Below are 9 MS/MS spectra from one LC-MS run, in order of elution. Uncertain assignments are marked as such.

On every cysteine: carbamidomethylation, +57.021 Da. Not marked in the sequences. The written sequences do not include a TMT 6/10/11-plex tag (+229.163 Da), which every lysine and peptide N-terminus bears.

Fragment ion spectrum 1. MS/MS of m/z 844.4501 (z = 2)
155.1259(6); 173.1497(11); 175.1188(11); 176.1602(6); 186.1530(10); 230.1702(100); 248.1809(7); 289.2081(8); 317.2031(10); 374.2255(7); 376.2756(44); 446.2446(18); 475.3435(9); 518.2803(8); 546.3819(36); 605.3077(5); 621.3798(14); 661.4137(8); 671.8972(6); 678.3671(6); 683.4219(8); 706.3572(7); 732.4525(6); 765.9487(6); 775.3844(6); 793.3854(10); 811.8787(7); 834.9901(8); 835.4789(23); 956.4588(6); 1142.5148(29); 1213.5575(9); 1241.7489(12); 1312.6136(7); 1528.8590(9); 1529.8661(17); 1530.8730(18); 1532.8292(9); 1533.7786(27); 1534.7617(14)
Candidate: SGGSSTSYADAVK
Confidence: almost certain, 99%
Modified residues: only the fixed ones | Precursor mass error: +1.6 ppm | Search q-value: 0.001 | Neutral mass: 1686.886 Da
Interpreted peaks:
155.1259(6) (?); 173.1497(11) (?); 175.1188(11) (?); 176.1602(6) (?); 186.1530(10) (?); 230.1702(100) (whole tag); 248.1809(7) (?); 289.2081(8) (a1); 317.2031(10) (b1); 374.2255(7) (b2); 376.2756(44) (y1); 446.2446(18) (?); 475.3435(9) (y2); 518.2803(8) (b4); 546.3819(36) (y3); 605.3077(5) (b5); 621.3798(14) (?); 661.4137(8) (y4); 671.8972(6) (?); 678.3671(6) (a6); 683.4219(8) (?); 706.3572(7) (b6); 732.4525(6) (y5); 765.9487(6) (?); 775.3844(6) (b7-H2O); 793.3854(10) (b7); 811.8787(7) (?); 834.9901(8) (?); 835.4789(23) (?); 956.4588(6) (b8); 1142.5148(29) (b10); 1213.5575(9) (b11); 1241.7489(12) (?); 1312.6136(7) (b12); 1528.8590(9) (?); 1529.8661(17) (?); 1530.8730(18) (?); 1532.8292(9) (?); 1533.7786(27) (?); 1534.7617(14) (?)

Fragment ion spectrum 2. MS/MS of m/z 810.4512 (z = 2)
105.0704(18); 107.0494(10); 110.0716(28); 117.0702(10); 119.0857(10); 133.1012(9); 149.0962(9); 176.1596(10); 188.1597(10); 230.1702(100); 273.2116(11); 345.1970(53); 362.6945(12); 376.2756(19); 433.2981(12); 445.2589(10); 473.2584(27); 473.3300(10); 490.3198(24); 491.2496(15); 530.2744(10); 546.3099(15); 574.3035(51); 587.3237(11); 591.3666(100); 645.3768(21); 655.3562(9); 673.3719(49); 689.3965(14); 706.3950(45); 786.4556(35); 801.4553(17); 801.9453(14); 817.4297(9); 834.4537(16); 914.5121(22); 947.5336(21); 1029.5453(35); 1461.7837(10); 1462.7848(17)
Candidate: DQTVLQN[Deamidated]TGGK
Confidence: almost certain, 99%
Modified residues: deamidation on N7 | Precursor mass error: -3.3 ppm | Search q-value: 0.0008 | Neutral mass: 1618.888 Da
Interpreted peaks:
105.0704(18) (?); 107.0494(10) (?); 110.0716(28) (?); 117.0702(10) (?); 119.0857(10) (?); 133.1012(9) (?); 149.0962(9) (?); 176.1596(10) (?); 188.1597(10) (?); 230.1702(100) (whole tag); 273.2116(11) (?); 345.1970(53) (b1); 362.6945(12) (?); 376.2756(19) (y1); 433.2981(12) (y2); 445.2589(10) (a2); 473.2584(27) (b2); 473.3300(10) (?); 490.3198(24) (y3); 491.2496(15) (?); 530.2744(10) (?); 546.3099(15) (a3); 574.3035(51) (b3); 587.3237(11) (?); 591.3666(100) (y4); 645.3768(21) (a4); 655.3562(9) (b4-H2O); 673.3719(49) (b4); 689.3965(14) (?); 706.3950(45) (y5); 786.4556(35) (b5); 801.4553(17) (parent-H2O 2+); 801.9453(14) (parent-NH3 2+); 817.4297(9) (y6-NH3); 834.4537(16) (y6); 914.5121(22) (b6); 947.5336(21) (y7); 1029.5453(35) (b7); 1461.7837(10) (?); 1462.7848(17) (?)

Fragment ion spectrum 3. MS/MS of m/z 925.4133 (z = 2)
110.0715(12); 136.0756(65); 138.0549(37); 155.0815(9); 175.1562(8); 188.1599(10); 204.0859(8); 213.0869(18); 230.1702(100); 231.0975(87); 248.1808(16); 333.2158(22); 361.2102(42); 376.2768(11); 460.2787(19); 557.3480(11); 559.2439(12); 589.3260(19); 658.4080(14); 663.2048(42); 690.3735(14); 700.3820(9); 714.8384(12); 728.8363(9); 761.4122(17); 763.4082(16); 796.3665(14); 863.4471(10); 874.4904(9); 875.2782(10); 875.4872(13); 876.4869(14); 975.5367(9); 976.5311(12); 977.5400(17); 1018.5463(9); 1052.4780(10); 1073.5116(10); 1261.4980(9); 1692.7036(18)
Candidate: MVETALTPDSCYPD plus a sodium ion in place of a proton (+21.982 Da), site not determined
Confidence: highly likely, 90%
Neutral mass: 1848.812 Da
Interpreted peaks:
110.0715(12) (?); 136.0756(65) (immonium Y); 138.0549(37) (?); 155.0815(9) (?); 175.1562(8) (?); 188.1599(10) (?); 204.0859(8) (?); 213.0869(18) (y2-H2O); 230.1702(100) (whole tag); 231.0975(87) (y2); 248.1808(16) (?); 333.2158(22) (a1); 361.2102(42) (b1); 376.2768(11) (?); 460.2787(19) (b2); 557.3480(11) (?); 559.2439(12) (?); 589.3260(19) (b3); 658.4080(14) (?); 663.2048(42) (?); 690.3735(14) (b4); 700.3820(9) (?); 714.8384(12) (?); 728.8363(9) (?); 761.4122(17) (b5); 763.4082(16) (?); 796.3665(14) (?); 863.4471(10) (?); 874.4904(9) (b6); 875.2782(10) (y7); 875.4872(13) (?); 876.4869(14) (?); 975.5367(9) (b7); 976.5311(12) (?); 977.5400(17) (?); 1018.5463(9) (?); 1052.4780(10) (?); 1073.5116(10) (?); 1261.4980(9) (y11); 1692.7036(18) (?)

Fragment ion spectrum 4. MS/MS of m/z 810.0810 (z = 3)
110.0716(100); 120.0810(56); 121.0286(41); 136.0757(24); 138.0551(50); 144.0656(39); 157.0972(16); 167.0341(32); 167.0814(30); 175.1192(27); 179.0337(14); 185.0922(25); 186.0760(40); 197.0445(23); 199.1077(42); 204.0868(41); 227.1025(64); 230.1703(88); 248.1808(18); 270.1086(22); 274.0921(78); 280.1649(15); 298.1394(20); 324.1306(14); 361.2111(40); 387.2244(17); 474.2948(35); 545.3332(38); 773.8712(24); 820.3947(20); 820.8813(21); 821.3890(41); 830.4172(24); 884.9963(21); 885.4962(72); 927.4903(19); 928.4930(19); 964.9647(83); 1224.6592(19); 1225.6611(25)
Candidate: SQCLAEVERDELPGDLPSLA
Confidence: about even, 60%
Neutral mass: 2427.221 Da
Interpreted peaks:
110.0716(100) (?); 120.0810(56) (?); 121.0286(41) (?); 136.0757(24) (?); 138.0551(50) (?); 144.0656(39) (?); 157.0972(16) (?); 167.0341(32) (?); 167.0814(30) (?); 175.1192(27) (?); 179.0337(14) (?); 185.0922(25) (?); 186.0760(40) (?); 197.0445(23) (?); 199.1077(42) (?); 204.0868(41) (?); 227.1025(64) (?); 230.1703(88) (whole tag); 248.1808(18) (?); 270.1086(22) (?); 274.0921(78) (?); 280.1649(15) (?); 298.1394(20) (?); 324.1306(14) (?); 361.2111(40) (?); 387.2244(17) (y4); 474.2948(35) (?); 545.3332(38) (?); 773.8712(24) (b11 2+); 820.3947(20) (?); 820.8813(21) (?); 821.3890(41) (?); 830.4172(24) (b12 2+); 884.9963(21) (?); 885.4962(72) (?); 927.4903(19) (?); 928.4930(19) (?); 964.9647(83) (b15 2+); 1224.6592(19) (?); 1225.6611(25) (?)

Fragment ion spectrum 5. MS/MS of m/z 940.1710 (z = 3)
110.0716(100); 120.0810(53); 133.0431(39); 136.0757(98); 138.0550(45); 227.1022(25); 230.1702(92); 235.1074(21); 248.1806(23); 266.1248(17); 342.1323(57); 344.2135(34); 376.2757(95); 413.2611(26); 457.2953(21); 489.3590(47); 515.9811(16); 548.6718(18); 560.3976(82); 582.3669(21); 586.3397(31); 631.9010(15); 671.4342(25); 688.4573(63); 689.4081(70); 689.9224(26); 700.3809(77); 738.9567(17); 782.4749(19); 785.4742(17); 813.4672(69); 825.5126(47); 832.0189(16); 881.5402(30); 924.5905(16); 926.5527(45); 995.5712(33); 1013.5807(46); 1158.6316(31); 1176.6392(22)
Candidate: LAGKPTHVN[Deamidated]VSVVMAEVDGICY
Confidence: about even, 60%
Neutral mass: 2817.491 Da
Interpreted peaks:
110.0716(100) (immonium H); 120.0810(53) (?); 133.0431(39) (immonium C(cam)); 136.0757(98) (immonium Y); 138.0550(45) (?); 227.1022(25) (?); 230.1702(92) (whole tag); 235.1074(21) (?); 248.1806(23) (?); 266.1248(17) (?); 342.1323(57) (?); 344.2135(34) (?); 376.2757(95) (?); 413.2611(26) (?); 457.2953(21) (?); 489.3590(47) (?); 515.9811(16) (?); 548.6718(18) (?); 560.3976(82) (?); 582.3669(21) (b7 2+); 586.3397(31) (?); 631.9010(15) (b8 2+); 671.4342(25) (?); 688.4573(63) (?); 689.4081(70) (b9 2+); 689.9224(26) (?); 700.3809(77) (?); 738.9567(17) (b10 2+); 782.4749(19) (b11 2+); 785.4742(17) (?); 813.4672(69) (?); 825.5126(47) (?); 832.0189(16) (?); 881.5402(30) (b13 2+); 924.5905(16) (?); 926.5527(45) (?); 995.5712(33) (?); 1013.5807(46) (?); 1158.6316(31) (?); 1176.6392(22) (?)

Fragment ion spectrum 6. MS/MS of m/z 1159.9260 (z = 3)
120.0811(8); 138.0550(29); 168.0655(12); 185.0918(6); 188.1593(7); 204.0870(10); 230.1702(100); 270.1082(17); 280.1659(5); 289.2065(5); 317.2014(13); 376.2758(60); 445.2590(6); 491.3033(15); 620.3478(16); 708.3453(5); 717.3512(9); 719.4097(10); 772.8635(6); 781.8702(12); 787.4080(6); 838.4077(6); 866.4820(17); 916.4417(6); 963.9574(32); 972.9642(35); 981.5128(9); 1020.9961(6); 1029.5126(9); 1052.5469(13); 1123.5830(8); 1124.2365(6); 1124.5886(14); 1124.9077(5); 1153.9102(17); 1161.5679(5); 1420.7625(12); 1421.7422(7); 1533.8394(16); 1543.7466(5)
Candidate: none found
Neutral mass: 3476.756 Da

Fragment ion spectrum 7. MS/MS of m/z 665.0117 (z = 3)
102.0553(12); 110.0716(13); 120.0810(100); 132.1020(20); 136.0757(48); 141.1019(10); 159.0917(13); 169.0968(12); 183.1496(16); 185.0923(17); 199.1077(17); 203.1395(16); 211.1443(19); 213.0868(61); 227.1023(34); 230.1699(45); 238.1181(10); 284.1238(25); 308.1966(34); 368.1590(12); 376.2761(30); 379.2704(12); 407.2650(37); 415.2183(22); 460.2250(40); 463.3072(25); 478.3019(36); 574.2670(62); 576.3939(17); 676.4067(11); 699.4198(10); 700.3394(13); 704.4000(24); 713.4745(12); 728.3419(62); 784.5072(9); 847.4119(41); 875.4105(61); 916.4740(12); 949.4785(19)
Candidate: DDNPGFPPLVAPEPDAL
Confidence: highly likely, 90%
Modified residues: only the fixed ones | Precursor mass error: +4.5 ppm | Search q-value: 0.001 | Neutral mass: 1992.013 Da
Interpreted peaks:
102.0553(12) (immonium E); 110.0716(13) (?); 120.0810(100) (immonium F); 132.1020(20) (y1); 136.0757(48) (?); 141.1019(10) (?); 159.0917(13) (?); 169.0968(12) (?); 183.1496(16) (?); 185.0923(17) (?); 199.1077(17) (?); 203.1395(16) (y2); 211.1443(19) (?); 213.0868(61) (?); 227.1023(34) (?); 230.1699(45) (whole tag); 238.1181(10) (?); 284.1238(25) (int(PDA)); 308.1966(34) (int(PPL)); 368.1590(12) (?); 376.2761(30) (?); 379.2704(12) (?); 407.2650(37) (int(PPLV)); 415.2183(22) (y4); 460.2250(40) (b2); 463.3072(25) (?); 478.3019(36) (int(PPLVA)); 574.2670(62) (b3); 576.3939(17) (?); 676.4067(11) (?); 699.4198(10) (?); 700.3394(13) (?); 704.4000(24) (?); 713.4745(12) (?); 728.3419(62) (b5); 784.5072(9) (?); 847.4119(41) (a6); 875.4105(61) (b6); 916.4740(12) (?); 949.4785(19) (?)

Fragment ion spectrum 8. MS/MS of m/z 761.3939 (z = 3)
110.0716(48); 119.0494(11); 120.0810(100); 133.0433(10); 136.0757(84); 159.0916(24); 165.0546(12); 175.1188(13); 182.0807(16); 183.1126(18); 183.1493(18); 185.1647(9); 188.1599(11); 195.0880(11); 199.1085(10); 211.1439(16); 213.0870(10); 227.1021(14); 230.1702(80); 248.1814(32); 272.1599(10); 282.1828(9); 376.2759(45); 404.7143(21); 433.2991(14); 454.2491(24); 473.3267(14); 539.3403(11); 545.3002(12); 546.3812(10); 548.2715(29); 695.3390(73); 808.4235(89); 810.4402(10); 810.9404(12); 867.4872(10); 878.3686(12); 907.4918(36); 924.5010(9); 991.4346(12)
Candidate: CSAFLVLSALLTDNHGATY
Confidence: highly likely, 90%
Modified residues: only the fixed ones | Precursor mass error: -0.7 ppm | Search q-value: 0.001 | Neutral mass: 2281.160 Da
Interpreted peaks:
110.0716(48) (immonium H); 119.0494(11) (?); 120.0810(100) (immonium F); 133.0433(10) (immonium C(cam)); 136.0757(84) (immonium Y); 159.0916(24) (?); 165.0546(12) (?); 175.1188(13) (?); 182.0807(16) (y1); 183.1126(18) (?); 183.1493(18) (?); 185.1647(9) (?); 188.1599(11) (?); 195.0880(11) (int(HG)); 199.1085(10) (?); 211.1439(16) (?); 213.0870(10) (?); 227.1021(14) (?); 230.1702(80) (whole tag); 248.1814(32) (?); 272.1599(10) (int(LSA)); 282.1828(9) (?); 376.2759(45) (?); 404.7143(21) (?); 433.2991(14) (?); 454.2491(24) (?); 473.3267(14) (?); 539.3403(11) (?); 545.3002(12) (?); 546.3812(10) (?); 548.2715(29) (b3); 695.3390(73) (b4); 808.4235(89) (b5); 810.4402(10) (?); 810.9404(12) (?); 867.4872(10) (?); 878.3686(12) (y8); 907.4918(36) (b6); 924.5010(9) (?); 991.4346(12) (?)

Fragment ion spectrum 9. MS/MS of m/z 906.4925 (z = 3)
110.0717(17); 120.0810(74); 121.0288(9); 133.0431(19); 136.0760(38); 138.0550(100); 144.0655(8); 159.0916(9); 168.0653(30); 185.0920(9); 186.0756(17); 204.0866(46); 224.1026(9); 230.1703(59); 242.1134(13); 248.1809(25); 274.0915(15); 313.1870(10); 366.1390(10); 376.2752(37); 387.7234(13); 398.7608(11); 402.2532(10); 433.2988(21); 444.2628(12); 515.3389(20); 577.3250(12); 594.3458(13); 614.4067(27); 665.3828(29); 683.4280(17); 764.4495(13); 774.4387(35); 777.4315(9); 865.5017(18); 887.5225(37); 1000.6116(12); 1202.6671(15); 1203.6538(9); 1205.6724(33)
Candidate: ATLVCLISDFYPSGVTVAW[Dioxidation]K
Confidence: highly likely, 90%
Modified residues: dioxidation on W19 | Precursor mass error: +0.2 ppm | Neutral mass: 2716.456 Da
Interpreted peaks:
110.0717(17) (?); 120.0810(74) (immonium F); 121.0288(9) (?); 133.0431(19) (immonium C(cam)); 136.0760(38) (immonium Y); 138.0550(100) (?); 144.0655(8) (?); 159.0916(9) (immonium W); 168.0653(30) (?); 185.0920(9) (int(PS)); 186.0756(17) (?); 204.0866(46) (?); 224.1026(9) (int(PSG-H2O)); 230.1703(59) (whole tag); 242.1134(13) (int(PSG)); 248.1809(25) (?); 274.0915(15) (?); 313.1870(10) (?); 366.1390(10) (?); 376.2752(37) (y1); 387.7234(13) (?); 398.7608(11) (?); 402.2532(10) (b2); 433.2988(21) (?); 444.2628(12) (?); 515.3389(20) (b3); 577.3250(12) (?); 594.3458(13) (y2); 614.4067(27) (b4); 665.3828(29) (y3); 683.4280(17) (?); 764.4495(13) (y4); 774.4387(35) (b5); 777.4315(9) (?); 865.5017(18) (y5); 887.5225(37) (b6); 1000.6116(12) (b7); 1202.6671(15) (b9); 1203.6538(9) (?); 1205.6724(33) (y9)

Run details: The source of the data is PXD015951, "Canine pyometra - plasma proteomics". The biological source of the sample is Canis lupus familiaris. Sample details: material: blood plasma. Protease used: trypsin. Acquired on Q Exactive Plus.